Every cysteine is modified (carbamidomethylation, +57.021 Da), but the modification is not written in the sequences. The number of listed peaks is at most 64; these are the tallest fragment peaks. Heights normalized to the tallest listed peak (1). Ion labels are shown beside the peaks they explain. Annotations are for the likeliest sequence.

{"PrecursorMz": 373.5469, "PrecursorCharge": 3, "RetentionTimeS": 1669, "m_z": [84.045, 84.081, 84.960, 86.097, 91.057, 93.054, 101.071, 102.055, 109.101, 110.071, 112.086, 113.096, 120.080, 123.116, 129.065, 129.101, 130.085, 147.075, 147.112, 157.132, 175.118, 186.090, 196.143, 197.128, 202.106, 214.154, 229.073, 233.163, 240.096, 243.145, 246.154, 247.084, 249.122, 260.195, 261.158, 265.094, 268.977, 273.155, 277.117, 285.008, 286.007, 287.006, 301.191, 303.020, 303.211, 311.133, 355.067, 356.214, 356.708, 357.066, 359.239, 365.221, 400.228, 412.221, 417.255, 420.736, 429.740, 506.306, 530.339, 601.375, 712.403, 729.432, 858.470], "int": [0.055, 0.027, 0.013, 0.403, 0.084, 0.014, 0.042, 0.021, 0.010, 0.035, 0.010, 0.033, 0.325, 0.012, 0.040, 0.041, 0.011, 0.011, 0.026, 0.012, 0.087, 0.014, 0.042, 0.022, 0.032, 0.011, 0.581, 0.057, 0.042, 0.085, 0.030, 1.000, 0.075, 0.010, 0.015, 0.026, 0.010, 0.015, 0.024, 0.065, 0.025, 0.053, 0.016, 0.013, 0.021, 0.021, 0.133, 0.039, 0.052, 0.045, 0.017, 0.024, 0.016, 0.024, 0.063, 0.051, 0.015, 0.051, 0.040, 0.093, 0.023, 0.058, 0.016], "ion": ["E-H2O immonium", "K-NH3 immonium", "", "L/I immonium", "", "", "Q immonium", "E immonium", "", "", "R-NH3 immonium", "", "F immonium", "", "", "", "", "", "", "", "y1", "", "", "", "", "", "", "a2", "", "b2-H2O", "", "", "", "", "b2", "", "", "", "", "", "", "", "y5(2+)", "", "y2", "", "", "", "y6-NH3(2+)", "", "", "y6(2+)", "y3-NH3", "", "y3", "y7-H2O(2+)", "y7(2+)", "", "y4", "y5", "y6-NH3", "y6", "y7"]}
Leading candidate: LFEQAINKR
Certainty: confident, 99%
Modifications: none; Elemental formula: C50H83N15O14; Calculated mass: 1117.6244 Da; Error: -4.9 ppm; Protein match: Uncharacterized protein (NITMOv2_4505, A0A0K2GJ28); Species: Nitrospira moscoviensis; Order not fixed by the main ion series: L1-F2

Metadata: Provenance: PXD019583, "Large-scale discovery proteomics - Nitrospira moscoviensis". The biological source of the sample is Nitrospira moscoviensis. The sample: run type: fraction series; strain: M-1; genome: NZ_CP011801.1; material: cells; medium: NOB mineral salts medium with nitrite; setting: membrane bioreactor, steady state; extract: soluble protein fraction, high pH reversed-phase fractionated; fraction: high pH fraction 5. Protease used: trypsin. Instrument = Q Exactive.